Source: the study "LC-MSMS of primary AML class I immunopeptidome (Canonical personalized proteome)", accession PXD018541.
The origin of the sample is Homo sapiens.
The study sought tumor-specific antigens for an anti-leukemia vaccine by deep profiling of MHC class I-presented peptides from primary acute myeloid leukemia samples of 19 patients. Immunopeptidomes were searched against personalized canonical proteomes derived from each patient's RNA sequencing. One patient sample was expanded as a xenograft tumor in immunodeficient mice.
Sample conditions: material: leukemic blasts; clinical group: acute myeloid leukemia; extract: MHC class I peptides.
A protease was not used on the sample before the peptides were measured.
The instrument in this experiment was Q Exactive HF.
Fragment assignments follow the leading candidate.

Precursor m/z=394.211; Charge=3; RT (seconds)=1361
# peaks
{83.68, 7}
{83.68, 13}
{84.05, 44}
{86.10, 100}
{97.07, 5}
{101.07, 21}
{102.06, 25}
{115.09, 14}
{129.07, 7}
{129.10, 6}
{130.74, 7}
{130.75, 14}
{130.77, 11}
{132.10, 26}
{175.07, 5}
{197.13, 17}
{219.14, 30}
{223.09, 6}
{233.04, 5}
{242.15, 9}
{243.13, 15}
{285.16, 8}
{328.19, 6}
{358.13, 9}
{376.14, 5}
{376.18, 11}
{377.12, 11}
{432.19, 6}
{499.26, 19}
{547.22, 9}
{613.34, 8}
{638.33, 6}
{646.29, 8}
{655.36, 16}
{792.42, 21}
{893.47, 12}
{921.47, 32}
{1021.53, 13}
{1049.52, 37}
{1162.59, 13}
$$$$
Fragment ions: 84.05 immonium E-H2O, 86.10 immonium L/I, 101.07 immonium Q, 102.06 immonium E, 132.10 y1, 242.15 y2-H2O, 243.13 y2-NH3, 328.19 b5(2+), 499.26 b4, 638.33 b5-NH3, 655.36 b5, 792.42 b6, 893.47 a7, 921.47 b7, 1021.53 a8, 1049.52 b8
Putative peptide: NRLDRHEQI
Confidence: 0.98
Lower-ranked matches: none found
Modifications: none
Calculated mass: 1179.6109 Da
Intensity explained: 63%
Bond coverage: 5 of 8
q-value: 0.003
Protein: Zinc finger and BTB domain-containing protein 38 (ZBTB38, Q8NAP3)
Position in protein: 384-392
Taxon: Homo sapiens